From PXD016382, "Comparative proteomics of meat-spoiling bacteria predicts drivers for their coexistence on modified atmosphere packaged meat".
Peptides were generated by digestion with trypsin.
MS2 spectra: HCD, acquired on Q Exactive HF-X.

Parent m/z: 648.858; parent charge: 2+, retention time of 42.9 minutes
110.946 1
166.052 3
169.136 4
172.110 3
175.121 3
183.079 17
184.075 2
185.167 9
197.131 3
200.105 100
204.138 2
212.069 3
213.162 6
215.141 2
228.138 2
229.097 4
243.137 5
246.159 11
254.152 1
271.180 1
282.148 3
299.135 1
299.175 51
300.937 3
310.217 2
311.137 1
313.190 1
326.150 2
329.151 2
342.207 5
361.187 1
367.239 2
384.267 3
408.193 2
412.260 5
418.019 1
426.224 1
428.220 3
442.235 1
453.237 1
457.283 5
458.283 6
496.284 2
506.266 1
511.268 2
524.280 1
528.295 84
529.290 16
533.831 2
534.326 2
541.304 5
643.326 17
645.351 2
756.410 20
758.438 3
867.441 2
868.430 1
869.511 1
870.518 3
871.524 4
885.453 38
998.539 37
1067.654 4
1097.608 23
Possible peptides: {"AQVIEIDPANAR": "near certain, 99%"}
Theoretical neutral mass: 1295.6834 Da
Matched intensity: 82%
Cleavages seen: 8 of 11
Source protein: 30S ribosomal protein S1 (rpsA, A0AB35G0T7)
Location: 160-171
Species: Leuconostoc gelidum
Measured neutral mass: 1295.701 Da
Order not shown by the fragments: A1-Q2, P8-N10
Annotated peaks: y1 175.121, y2 246.159, y5 528.295, y6 643.326, y7 756.410, y8 885.453, y9 998.539, y10 1097.608, b2 200.105, b3 299.175, b4 412.260, b5 541.304, y5-NH3 511.268, y8-H2O 867.441, y8-NH3 868.430, b2-NH3 183.079, b3-NH3 282.148, b5-NH3 524.280, a2 172.110, a3 271.180, a4 384.267, VI-CO internal 185.167, VI internal 213.162, IE-CO internal 215.141, QV internal 228.138, IE internal 243.137, VIE internal 342.207